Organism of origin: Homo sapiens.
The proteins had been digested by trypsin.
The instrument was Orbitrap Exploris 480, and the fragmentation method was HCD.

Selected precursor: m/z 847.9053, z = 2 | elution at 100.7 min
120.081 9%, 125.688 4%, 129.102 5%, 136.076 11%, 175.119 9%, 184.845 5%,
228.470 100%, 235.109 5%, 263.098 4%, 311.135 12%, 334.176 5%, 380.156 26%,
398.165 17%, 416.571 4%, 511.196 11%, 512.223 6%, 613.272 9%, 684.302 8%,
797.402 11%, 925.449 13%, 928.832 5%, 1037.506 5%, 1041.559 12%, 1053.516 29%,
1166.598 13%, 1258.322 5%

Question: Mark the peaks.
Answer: y1 = 175.119 | y4 = 512.223 | y5 = 613.272 | y6 = 684.302 | y7 = 797.402 | y8 = 925.449 | y9 = 1053.516 | y10 = 1166.598 | b3 = 311.135 | b4 = 398.165 | b4-H2O = 380.156 | b5-H2O = 511.196 | imm. Y = 136.076

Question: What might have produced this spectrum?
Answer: (-17.03)-QAQSMIQQLATYCAR
Assignment confidence: very strong

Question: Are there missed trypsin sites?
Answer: Missed cleavages: none.

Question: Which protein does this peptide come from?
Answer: Probable ATP-dependent RNA helicase DDX56 (DDX56, Q9NY93), residues 97 to 111.

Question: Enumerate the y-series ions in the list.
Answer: y1, y4, y5, y6, y7, y8, y9 and y10.

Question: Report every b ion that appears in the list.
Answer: b3 and b4.